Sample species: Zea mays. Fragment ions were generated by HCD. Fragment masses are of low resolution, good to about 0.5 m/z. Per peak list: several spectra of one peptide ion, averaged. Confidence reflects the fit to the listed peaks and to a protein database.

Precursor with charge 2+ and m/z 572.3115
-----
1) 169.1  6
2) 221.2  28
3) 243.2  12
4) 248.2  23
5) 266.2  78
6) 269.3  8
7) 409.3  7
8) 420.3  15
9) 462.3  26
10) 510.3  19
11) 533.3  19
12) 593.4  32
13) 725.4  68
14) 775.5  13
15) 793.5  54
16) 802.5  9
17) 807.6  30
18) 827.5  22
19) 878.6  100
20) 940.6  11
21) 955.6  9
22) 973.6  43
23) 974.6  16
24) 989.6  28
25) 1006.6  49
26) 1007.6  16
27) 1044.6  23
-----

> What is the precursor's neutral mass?
1142.608 Da, i.e. (m/z − 1.00728) × 2.

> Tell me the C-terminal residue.
Lysine, K.

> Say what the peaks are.
y5: 593.4
y7 +TL: 807.6
y8 +A: 878.6
y9 +Q: 1006.6
b2 +HQ: 266.2
b7: 793.5
b8 +F: 940.6
y4-H2O: 462.3
y9-NH3: 989.6
b2-H2O: 248.2
b4-H2O: 420.3
b5-H2O: 533.3
b7-H2O: 775.5
y9 isotope: 1007.6

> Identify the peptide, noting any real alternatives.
{"HQATLLEFGK": "very strong, 99%"}

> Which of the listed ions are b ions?
b2, b7 and b8.

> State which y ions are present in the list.
y5, y7, y8 and y9.

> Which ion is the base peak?
The peak at m/z 878.6 is the ion y8, which here means the last 8 residues (ATLLEFGK), charge 1+.